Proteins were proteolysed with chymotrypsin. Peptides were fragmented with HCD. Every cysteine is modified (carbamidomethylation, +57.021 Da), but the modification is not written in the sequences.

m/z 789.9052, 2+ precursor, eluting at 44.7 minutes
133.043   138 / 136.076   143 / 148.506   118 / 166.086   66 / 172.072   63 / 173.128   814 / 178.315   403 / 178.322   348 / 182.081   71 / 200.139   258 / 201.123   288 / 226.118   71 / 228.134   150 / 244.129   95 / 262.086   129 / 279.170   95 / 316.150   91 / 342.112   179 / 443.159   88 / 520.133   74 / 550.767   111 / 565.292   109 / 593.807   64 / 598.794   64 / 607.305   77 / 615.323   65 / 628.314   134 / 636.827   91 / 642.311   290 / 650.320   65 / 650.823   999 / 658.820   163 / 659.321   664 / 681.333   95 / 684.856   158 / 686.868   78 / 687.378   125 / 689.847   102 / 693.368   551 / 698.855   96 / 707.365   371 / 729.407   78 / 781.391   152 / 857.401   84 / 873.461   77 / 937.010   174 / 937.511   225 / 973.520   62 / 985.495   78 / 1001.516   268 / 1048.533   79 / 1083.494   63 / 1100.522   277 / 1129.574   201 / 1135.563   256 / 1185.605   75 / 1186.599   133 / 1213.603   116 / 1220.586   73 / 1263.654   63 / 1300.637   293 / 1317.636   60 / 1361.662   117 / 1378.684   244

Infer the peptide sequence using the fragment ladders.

The precursor ion (m/z 789.9052, charge 2+) has a neutral mass of 1577.796 Da.

Take water plus a proton (19.018) as the start and read the y series from the C-terminus:
y1 166.086: +147.068 = F
y2 279.170: +113.084 = L/I
y? 1048.533: +769.363 = residues not identified by this step
y? 1135.563: +87.030 = S
y? 1263.654: +128.091 = K
y? 1378.684: +115.030 = D
Gap from the last y ion to MH+: 200.12 = maybe L/I + S, or T + V; order not shown

From a start of one proton (1.007), the b ions read from the N-terminal end:
b2 201.123: +200.116 = maybe L/I + S, or T + V; order not shown
b3 316.150: +115.027 = D
b? 687.378: +371.228 = residues not identified by this step
b? 873.461: +186.083 = W
b? 1001.516: +128.055 = Q
b? 1129.574: +128.058 = Q
b? 1186.599: +57.025 = G
b? 1300.637: +114.038 = N
MH+ minus water minus the last b ion: 260.16 = maybe F + L/I; order not shown

b 687.378 plus y 1048.533 differs from the neutral mass plus two protons by 156.10 = R

Sequence with mass gaps: <gap 200.116>DKSRWQQGNLF. Read L as L or I.

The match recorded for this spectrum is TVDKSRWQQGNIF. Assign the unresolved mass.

The gap of 200.116 is TV, calculated 200.116.
The whole peptide comes to 1577.795 Da, against 1577.796 measured.

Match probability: 99%
Fragment annotation:
mz,ion
166.09,y1
279.17,y2
1048.53,y8
1135.56,y9
1263.65,y10
1378.68,y11
689.85,y11^2
201.12,b2
316.15,b3
687.38,b6
873.46,b7
1001.52,b8
1129.57,b9
565.29,b9^2
1186.60,b10
593.81,b10^2
1300.64,b11
650.82,b11^2
707.37,b12^2
1361.66,y11-17
681.33,y11-17^2
642.31,b11-17^2
698.86,b12-17^2
173.13,a2
973.52,a8
781.39,p-17^2
172.07,internal GN
200.14,internal NI-28
228.13,internal NI
244.13,internal DK